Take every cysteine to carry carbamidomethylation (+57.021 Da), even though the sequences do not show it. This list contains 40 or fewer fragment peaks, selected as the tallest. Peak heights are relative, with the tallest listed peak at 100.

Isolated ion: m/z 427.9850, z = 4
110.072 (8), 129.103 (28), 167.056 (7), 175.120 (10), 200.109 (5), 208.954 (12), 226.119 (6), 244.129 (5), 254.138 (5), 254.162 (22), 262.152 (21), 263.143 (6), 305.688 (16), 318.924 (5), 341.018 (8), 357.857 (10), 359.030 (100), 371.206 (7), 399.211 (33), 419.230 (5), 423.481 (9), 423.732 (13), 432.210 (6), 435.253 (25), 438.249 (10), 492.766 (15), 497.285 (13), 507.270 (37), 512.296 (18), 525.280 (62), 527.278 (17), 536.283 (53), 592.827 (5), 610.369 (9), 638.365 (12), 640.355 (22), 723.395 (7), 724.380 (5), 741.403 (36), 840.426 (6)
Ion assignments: 110.07 = imm(H), 175.12 = y1, 200.11 = y3++, 244.13 = int DK, 254.14 = b5-H2O++, 254.16 = b2, 262.15 = y2, 263.14 = b5++, 357.86 = y9+++, 371.21 = y6++, 399.21 = y3, 423.48 = precursor-H2O++++, 423.73 = precursor-NH3++++, 432.21 = int SDKT, 435.25 = y7++, 438.25 = b4, 492.77 = y8++, 497.29 = a5, 507.27 = b5-H2O, 512.30 = y4, 525.28 = b5, 527.28 = y9-H2O++, 536.28 = y9++, 592.83 = y10++, 610.37 = a6, 638.37 = b6, 640.36 = y5, 723.40 = y6-H2O, 741.40 = y6, 840.43 = b8
Likeliest peptide: PRPSSLSDKTQLHSR
ID confidence: high
Modifications: none
Mass error: +5.4 ppm
Intensity explained: 72%
Bonds covered: 12 of 14
Source protein: Fermitin family homolog 3 (FERMT3, Q86UX7)
Residues: 214-228
Observed mass: 1707.911 Da
Order not fixed by the main ion series: P1-R2, P3-S4

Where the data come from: Taxon: Homo sapiens. Fragmentation by HCD.